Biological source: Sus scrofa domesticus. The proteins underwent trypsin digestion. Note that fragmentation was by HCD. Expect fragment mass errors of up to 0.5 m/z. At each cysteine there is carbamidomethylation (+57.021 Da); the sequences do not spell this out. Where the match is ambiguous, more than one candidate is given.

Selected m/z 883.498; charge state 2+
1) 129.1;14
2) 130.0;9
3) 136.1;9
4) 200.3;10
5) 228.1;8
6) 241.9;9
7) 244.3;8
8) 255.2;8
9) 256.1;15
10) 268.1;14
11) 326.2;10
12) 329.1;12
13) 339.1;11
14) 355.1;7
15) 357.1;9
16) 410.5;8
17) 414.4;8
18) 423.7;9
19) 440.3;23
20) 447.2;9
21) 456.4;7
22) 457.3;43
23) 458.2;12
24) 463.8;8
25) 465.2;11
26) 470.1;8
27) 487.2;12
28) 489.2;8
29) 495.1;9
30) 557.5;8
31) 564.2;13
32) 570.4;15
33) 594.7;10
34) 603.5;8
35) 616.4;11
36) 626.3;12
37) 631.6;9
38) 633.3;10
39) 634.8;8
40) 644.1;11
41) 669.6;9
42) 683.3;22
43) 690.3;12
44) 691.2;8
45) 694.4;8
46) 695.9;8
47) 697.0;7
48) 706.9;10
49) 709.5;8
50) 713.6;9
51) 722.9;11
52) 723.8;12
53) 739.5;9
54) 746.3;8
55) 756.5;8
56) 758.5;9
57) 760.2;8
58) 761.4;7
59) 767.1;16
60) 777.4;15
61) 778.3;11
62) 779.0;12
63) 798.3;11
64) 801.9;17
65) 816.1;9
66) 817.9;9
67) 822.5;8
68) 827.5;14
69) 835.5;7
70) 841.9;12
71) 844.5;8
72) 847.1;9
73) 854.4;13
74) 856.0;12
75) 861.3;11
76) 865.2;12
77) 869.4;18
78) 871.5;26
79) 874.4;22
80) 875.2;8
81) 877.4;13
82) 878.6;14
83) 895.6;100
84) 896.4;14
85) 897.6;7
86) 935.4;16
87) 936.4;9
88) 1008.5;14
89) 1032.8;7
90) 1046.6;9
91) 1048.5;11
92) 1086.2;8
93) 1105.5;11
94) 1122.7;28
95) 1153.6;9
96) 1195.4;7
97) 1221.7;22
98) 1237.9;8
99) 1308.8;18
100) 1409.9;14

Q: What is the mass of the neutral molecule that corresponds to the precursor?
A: Applying (m/z − 1.00728) × 2 yields 1764.981 Da.

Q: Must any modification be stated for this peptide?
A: The answer is no.

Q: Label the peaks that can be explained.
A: y4 at 457.3; y5 at 570.4; y7 at 798.3; y8 at 895.6; y9 at 1008.5; y10 at 1122.7; y11 at 1221.7; y12 at 1308.8; y13 at 1409.9; b4 at 357.1; b8 at 758.5; b9 at 871.5; y1-18 at 129.1; b3-18 at 268.1; b4-18 at 339.1; b7-18 at 626.3; b9-17 at 854.4; a4 at 329.1; a7 at 616.4; b5-18 or y4-17 at 440.3; y8+i at 896.4

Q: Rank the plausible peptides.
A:
  PSTATSVNIPDLLPGRK (almost certain)